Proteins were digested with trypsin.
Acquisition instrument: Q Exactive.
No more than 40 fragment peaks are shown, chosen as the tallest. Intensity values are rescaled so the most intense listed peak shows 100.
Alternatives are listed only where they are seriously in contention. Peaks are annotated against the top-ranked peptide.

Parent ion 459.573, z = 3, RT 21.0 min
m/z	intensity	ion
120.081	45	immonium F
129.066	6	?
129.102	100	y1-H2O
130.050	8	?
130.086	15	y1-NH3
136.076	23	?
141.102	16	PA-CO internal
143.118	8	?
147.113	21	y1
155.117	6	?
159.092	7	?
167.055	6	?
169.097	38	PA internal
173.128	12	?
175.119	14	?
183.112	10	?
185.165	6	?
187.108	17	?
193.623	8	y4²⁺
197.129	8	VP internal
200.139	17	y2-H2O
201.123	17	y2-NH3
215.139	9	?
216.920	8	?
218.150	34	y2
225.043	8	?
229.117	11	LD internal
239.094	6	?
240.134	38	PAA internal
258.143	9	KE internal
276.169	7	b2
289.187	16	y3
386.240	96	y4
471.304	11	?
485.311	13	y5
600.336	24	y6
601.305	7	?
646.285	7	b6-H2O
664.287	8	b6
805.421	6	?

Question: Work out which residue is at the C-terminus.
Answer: Lysine (K)

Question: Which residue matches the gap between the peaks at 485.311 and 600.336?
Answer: Between the peaks lies a gap of 115.025, matching aspartate (D), for which the residue mass is 115.027.

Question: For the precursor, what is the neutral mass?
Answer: 1375.697 Da [(m/z − 1.00728) × 3].

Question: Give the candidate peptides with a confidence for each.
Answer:
* FKEDGSLDVPAAK [confident]

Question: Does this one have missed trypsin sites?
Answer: The chain stayed uncut after K2, which makes 1.